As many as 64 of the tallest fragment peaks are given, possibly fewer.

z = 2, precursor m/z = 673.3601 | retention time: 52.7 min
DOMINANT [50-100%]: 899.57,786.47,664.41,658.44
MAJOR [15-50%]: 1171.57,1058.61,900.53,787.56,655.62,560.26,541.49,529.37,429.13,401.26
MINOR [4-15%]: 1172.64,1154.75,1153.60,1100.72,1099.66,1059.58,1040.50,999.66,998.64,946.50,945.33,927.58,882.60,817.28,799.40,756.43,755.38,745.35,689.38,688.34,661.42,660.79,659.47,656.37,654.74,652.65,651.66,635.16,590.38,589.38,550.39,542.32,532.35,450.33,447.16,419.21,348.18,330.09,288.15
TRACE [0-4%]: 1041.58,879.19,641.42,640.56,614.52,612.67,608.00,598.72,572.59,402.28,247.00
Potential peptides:
1. MDTVLQEQLLR (confident, 99%)
Molecular formula: C57H100N16O19S | Monoisotopic mass: 1344.7071 Da | Error: -1.1 ppm | Cleavages seen: 10 of 10 | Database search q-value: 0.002 | Measured neutral mass: 1344.706 Da | Cleavage: one end was not made by the enzyme
Fragment annotation: 247.00 (b2) | 288.15 (y2) | 330.09 (b3-H2O) | 348.18 (b3) | 401.26 (y3) | 402.28 (y3 13C) | 419.21 (a4) | 429.13 (b4-H2O) | 447.16 (b4) | 450.33 (y7++) | 529.37 (y4) | 541.49 (y9-H2O++) | 550.39 (y9++) | 560.26 (b5) | 608.00 (y10++) | 658.44 (y5) | 659.47 (y5 13C) | 664.41 (parent-H2O++) | 688.34 (b6) | 689.38 (b6 13C) | 786.47 (y6) | 787.56 (y6 13C) | 799.40 (b7-H2O) | 817.28 (b7) | 882.60 (y7-NH3) | 899.57 (y7) | 900.53 (y7 13C) | 945.33 (b8) | 946.50 (b8 13C) | 998.64 (y8) | 999.66 (y8 13C) | 1040.50 (b9-H2O) | 1058.61 (b9) | 1059.58 (b9 13C) | 1099.66 (y9) | 1100.72 (y9 13C) | 1153.60 (b10-H2O) | 1154.75 (b10-H2O 13C) | 1171.57 (b10) | 1172.64 (b10 13C)

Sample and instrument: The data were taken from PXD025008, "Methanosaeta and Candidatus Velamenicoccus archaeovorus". Recorded for this sample: run type: fraction series; organism: Methanosaeta and Candidatus Velamenicoccus archaeovorus (enrichment culture); material: cells; medium: methanogenic medium with limonene as carbon source; extract: 10 000 S pellet (10kS cells); fraction: gel slice 10. Proteolysis was carried out with trypsin. Acquired on LTQ Orbitrap Velos with CID. Fragments were measured at unit resolution, so match them within 0.5 m/z.